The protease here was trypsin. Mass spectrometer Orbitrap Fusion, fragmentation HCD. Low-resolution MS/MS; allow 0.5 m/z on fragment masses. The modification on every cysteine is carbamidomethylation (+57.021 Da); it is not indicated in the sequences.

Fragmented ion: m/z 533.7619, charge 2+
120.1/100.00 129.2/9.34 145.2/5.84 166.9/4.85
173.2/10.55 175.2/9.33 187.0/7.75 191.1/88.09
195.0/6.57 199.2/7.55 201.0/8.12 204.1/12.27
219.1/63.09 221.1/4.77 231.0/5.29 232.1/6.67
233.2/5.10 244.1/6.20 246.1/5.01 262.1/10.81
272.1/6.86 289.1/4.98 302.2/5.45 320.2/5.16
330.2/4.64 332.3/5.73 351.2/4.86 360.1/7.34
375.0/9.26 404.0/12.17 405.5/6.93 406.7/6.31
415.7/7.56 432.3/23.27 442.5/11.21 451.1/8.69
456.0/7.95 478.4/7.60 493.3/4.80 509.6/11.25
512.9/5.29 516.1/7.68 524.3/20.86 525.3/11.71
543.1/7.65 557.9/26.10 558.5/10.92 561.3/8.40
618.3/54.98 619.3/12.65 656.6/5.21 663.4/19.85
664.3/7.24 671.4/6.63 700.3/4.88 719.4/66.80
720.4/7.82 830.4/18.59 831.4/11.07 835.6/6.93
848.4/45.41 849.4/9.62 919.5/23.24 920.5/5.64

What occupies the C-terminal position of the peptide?
Arginine [R].

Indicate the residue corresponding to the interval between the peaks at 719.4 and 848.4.
The interval measures 129.0 and matches glutamate (E), residue mass 129.0.

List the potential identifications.
FAETGEGLSR
Estimated probability: 0.99

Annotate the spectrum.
{"y1": 175.2, "y2": 262.1, "y4": 432.3, "y5": 561.3, "y6": 618.3, "y7": 719.4, "y7++": 360.1, "y8": 848.4, "y9": 919.5, "b2": 219.1, "y2-H2O": 244.1, "y8-H2O": 830.4, "b2-H2O": 201.0, "b3-H2O": 330.2, "a2": 191.1, "a3": 320.2, "y6 M+1": 619.3, "y7 M+1": 720.4, "y8 M+1": 849.4, "y9 M+1": 920.5}

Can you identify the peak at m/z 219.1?
The signal at m/z 219.1 is annotated b2: the first 2 residues (FA), charge 1+.

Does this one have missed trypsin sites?
Zero.